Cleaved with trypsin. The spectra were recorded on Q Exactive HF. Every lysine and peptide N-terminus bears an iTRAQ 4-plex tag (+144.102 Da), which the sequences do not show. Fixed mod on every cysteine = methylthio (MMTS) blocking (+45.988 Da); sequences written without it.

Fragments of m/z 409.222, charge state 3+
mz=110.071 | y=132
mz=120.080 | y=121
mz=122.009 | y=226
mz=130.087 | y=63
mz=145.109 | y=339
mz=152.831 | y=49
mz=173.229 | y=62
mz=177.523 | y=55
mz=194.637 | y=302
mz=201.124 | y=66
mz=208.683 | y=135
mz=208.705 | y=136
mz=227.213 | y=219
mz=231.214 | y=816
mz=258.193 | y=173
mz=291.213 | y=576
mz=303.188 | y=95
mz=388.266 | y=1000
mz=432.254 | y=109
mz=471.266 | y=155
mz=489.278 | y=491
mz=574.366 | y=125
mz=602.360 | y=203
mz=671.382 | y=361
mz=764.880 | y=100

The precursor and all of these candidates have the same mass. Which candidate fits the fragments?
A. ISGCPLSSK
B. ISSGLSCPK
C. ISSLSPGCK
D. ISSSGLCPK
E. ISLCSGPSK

Option: B; peptide: ISSGLSCPK.

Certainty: 99%
Peak labels: 145.11: cleaved tag, 194.64: y2 2+, 201.12: LS internal, 258.19: b1, 291.21: y1, 388.27: y2, 432.25: b3, 471.27: b4-H2O, 489.28: b4, 574.37: a5, 602.36: b5, 671.38: b6-H2O